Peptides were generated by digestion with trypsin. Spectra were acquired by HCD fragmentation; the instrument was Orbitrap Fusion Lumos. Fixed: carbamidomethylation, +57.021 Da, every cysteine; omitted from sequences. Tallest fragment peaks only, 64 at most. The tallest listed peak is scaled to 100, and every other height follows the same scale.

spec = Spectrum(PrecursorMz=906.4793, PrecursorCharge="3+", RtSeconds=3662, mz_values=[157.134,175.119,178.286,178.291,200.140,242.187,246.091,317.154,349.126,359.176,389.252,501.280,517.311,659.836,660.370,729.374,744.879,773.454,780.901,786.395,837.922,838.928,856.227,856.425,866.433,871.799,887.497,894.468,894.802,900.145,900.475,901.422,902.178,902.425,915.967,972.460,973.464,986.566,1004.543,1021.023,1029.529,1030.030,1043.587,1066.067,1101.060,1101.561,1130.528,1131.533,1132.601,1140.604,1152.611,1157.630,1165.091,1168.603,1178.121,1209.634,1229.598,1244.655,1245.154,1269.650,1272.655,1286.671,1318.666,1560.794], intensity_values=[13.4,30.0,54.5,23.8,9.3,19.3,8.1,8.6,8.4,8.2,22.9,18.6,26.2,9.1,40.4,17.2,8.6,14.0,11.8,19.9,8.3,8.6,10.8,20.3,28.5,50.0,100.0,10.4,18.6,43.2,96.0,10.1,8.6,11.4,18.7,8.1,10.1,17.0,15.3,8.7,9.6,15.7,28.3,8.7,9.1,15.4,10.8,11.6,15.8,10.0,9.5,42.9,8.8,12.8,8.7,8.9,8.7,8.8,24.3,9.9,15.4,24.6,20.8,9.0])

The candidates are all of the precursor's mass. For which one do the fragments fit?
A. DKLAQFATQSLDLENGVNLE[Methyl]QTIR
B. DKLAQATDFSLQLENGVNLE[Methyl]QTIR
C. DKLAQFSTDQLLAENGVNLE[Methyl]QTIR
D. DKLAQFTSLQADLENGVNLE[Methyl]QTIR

The answer is D. The b and y ions that match come to 20 for A, 20 for B, 18 for C and 22 for D.

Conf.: fairly high, 90%
Identified fragments:
- 887.497: y7
- 900.475: precursor-18^3
- 1157.630: y10
- 660.370: y5
- 175.119: y1
- 866.433: b16^2
- 1043.587: y9
- 517.311: y4
- 1286.671: y11
- 389.252: y3
- 1318.666: b12
- 242.187: internal KL
- 915.967: b17^2
- 986.566: y8
- 1132.601: b10
- 1030.030: b19^2 M+1
- 1101.561: b20^2 M+1
- 1004.543: b9
- 773.454: y6
- 780.901: b14^2
- 1140.604: y10-17
- 1269.650: y11-17
- 1029.529: b19^2
- 659.836: b12^2
- 1101.060: b20^2
- 1560.794: b14
- 1165.091: b21^2
- 1021.023: b19-17^2
- 837.922: b15^2